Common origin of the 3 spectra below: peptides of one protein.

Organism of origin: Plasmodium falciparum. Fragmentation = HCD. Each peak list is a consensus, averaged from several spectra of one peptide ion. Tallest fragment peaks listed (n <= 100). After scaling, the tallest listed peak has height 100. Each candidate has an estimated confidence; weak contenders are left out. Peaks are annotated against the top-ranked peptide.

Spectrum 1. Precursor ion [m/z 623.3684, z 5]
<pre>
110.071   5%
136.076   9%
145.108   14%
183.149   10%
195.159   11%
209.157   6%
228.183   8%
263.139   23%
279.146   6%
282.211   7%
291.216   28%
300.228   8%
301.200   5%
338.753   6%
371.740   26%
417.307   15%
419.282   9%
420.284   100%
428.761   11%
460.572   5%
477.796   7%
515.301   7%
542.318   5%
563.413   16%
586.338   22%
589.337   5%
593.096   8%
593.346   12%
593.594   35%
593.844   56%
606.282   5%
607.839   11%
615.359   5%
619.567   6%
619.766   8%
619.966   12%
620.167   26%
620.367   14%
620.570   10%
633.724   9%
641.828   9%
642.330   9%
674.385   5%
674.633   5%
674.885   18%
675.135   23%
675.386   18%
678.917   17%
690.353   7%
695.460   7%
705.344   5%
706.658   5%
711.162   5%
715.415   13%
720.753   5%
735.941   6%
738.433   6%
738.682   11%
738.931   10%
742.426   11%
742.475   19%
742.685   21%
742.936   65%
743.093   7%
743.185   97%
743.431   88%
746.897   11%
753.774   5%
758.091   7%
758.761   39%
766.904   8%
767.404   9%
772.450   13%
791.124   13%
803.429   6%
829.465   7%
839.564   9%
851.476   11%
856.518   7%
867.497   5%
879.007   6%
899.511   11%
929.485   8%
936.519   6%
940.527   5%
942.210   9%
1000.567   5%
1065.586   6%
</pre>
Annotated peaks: 136.076 (Imm-Y), 145.108 (intact tag), 209.157 (b1++), 282.211 (y2++), 291.216 (y1), 338.753 (y3++), 371.740 (b4++), 417.307 (b1), 420.284 (y4++), 428.761 (b5++), 477.796 (y5++), 515.301 (y9+++), 542.318 (y6++), 563.413 (y2), 586.338 (y11+++), 607.839 (y7++), 615.359 (int DNIK[+144.1021]), 619.766 (parent-H2O^5), 619.966 (parent-NH3^5), 620.167 (parent-NH3^5 isotope), 620.367 (parent-NH3^5 2nd isotope), 620.570 (parent-NH3^5 3rd isotope), 633.724 (b12+++), 678.917 (b8++), 715.415 (y13+++), 735.941 (b9++), 742.475 (b4), 758.761 (b15+++), 772.450 (y9++), 791.124 (y15+++), 829.465 (y16+++), 839.564 (y4), 856.518 (b5), 879.007 (y11++), 899.511 (y18+++), 936.519 (y12++)
Sequence: [+144.1021]-K[+144.1021]PLDNIK[+144.1021]DNVGK[+144.1021]MEDYIK[+144.1021]K[+144.1021] [confident]

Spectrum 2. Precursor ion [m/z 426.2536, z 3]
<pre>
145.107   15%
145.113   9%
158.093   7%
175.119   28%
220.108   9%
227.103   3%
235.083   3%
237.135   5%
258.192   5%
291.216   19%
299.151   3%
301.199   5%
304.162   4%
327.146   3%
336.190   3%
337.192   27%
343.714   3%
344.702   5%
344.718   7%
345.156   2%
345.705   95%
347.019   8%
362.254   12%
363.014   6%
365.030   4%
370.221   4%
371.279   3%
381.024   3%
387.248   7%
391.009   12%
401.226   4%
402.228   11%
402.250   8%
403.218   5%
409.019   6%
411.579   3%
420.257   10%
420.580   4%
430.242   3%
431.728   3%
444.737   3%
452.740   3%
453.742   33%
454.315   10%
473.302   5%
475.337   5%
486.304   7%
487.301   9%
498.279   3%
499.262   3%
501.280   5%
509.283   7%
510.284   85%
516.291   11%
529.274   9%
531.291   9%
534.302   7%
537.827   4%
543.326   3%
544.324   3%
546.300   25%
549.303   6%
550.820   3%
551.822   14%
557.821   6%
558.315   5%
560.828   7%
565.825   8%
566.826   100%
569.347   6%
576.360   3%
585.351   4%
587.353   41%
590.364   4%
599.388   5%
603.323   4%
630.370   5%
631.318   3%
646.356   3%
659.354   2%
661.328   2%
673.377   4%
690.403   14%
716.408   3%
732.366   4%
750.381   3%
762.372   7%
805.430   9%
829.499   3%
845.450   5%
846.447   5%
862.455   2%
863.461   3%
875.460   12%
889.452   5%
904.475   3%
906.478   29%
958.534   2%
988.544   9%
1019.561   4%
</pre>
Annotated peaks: 145.107 (intact tag), 158.093 (y1-NH3), 175.119 (y1), 258.192 (b1), 304.162 (y2), 337.192 (y4-NH3++), 345.705 (y4++), 371.279 (b2), 387.248 (int NK[+144.1021]), 402.250 (int K[+144.1021]E), 403.218 (y5++), 420.580 (parent-NH3+++), 444.737 (y6-H2O++), 453.742 (y6++), 454.315 (b3-H2O), 487.301 (b6++), 498.279 (int NK[+144.1021]E-H2O), 501.280 (y7-H2O++), 510.284 (y7++), 516.291 (int NK[+144.1021]E), 551.822 (b7++), 569.347 (b4-H2O), 576.360 (y3), 587.353 (b4), 603.323 (int TDNK[+144.1021]), 631.318 (int DNK[+144.1021]E), 673.377 (y4-NH3), 690.403 (y4), 805.430 (y5), 889.452 (y6-NH3), 906.478 (y6), 1019.561 (y7)
Sequence: [+144.1021]-IITDNK[+144.1021]ER [confident]

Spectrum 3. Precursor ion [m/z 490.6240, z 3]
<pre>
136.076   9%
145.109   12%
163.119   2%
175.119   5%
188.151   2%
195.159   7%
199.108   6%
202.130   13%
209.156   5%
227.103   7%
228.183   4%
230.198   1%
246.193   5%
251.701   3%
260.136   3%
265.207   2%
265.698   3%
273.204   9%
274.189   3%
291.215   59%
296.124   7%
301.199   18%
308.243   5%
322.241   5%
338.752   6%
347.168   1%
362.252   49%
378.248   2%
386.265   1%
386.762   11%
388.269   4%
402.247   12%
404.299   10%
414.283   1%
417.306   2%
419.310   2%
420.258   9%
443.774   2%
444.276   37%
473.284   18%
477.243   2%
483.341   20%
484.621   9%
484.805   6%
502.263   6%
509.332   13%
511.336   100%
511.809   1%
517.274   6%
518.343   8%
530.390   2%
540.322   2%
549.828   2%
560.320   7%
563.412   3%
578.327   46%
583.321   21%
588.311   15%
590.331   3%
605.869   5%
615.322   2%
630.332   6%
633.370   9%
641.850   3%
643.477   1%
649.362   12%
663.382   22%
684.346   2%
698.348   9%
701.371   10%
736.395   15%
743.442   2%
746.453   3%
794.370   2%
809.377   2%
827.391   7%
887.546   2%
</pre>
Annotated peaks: 136.076 (Imm-Y), 145.109 (intact tag), 209.156 (b1++), 265.698 (b2++), 273.204 (y1-H2O), 274.189 (y1-NH3), 291.215 (y1), 322.241 (b3++), 378.248 (b4-NH3++), 386.762 (b4++), 402.247 (y2-H2O), 417.306 (b1), 420.258 (y2), 444.276 (b5++), 484.621 (parent-H2O+++), 530.390 (b2), 583.321 (y3), 590.331 (b7++), 643.477 (b3), 698.348 (y4), 809.377 (y5-H2O), 827.391 (y5), 887.546 (b5)
Sequence: [+144.1021]-K[+144.1021]LLEDYEK[+144.1021] [confident]

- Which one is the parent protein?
  Merozoite surface protein 1 (MSP1, Q8I0U8).